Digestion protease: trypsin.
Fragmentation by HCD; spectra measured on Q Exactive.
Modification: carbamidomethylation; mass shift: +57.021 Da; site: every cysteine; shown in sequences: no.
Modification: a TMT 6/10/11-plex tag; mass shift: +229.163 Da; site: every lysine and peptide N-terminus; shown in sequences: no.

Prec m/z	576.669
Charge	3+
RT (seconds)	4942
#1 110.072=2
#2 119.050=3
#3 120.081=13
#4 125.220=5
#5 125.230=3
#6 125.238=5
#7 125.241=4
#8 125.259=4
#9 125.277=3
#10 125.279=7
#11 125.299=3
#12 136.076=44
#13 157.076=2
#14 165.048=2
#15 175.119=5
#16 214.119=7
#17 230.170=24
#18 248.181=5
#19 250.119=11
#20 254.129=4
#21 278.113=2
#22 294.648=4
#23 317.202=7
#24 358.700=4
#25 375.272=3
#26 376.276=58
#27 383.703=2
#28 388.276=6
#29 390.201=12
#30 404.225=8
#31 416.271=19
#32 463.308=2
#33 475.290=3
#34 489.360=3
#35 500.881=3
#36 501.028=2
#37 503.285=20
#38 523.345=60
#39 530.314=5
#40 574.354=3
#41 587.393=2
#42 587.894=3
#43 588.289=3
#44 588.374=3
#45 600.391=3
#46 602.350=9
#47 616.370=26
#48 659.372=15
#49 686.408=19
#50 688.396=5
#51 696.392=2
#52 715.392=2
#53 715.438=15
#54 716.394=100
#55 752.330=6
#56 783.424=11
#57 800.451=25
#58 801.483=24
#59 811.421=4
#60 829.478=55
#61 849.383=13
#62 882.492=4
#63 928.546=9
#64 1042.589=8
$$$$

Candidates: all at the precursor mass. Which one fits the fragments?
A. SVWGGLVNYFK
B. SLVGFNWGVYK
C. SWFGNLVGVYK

SVWGGLVNYFK, listed as A.

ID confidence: confident
Matched peaks:
716.394 b5+
523.345 y2+
376.276 y1+
829.478 b6+
136.076 immonium Y
800.451 y4+
801.483 a6+
230.170 intact tag
686.408 y3+
416.271 b2+
659.372 b4+
120.081 immonium F
783.424 y4-NH3+
250.119 int(NY-CO)
602.350 b3+
928.546 b7+
1042.589 b8+
317.202 b1+
214.119 int(VN)
388.276 a2+
688.396 a5+
882.492 y5-NH3+
574.354 a3+
278.113 int(NY)